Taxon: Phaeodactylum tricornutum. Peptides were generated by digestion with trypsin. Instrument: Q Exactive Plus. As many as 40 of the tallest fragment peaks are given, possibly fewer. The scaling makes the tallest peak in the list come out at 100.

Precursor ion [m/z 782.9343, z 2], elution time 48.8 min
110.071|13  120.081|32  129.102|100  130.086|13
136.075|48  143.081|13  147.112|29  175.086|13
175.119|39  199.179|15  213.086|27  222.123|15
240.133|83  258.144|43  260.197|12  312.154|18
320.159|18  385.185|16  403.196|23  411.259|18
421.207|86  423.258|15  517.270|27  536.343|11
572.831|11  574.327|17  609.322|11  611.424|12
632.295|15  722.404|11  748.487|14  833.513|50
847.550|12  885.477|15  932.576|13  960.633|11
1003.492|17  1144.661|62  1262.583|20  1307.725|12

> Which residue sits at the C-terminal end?
K, that is, lysine.

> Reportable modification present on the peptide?
No, none to report.

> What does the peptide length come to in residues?
Number of residues: 13.

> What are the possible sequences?
EKYPDVPTVIYIK 0.99

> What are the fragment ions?
mz,ion
147.112,y1 +K
260.197,y2 +I
423.258,y3 +Y
536.343,y4 +I
833.513,y7 +PTV
932.576,y8 +V
1144.661,y10 +PD
572.831,y10^2
1307.725,y11 +Y
258.144,b2 +EK
421.207,b3 +Y
129.102,y1-H2O
130.086,y1-NH3
240.133,b2-H2O
403.196,b3-H2O
213.086,int PD
312.154,int PDV
411.259,int PTVI
609.322,int PDVPTV
136.075,Imm-Y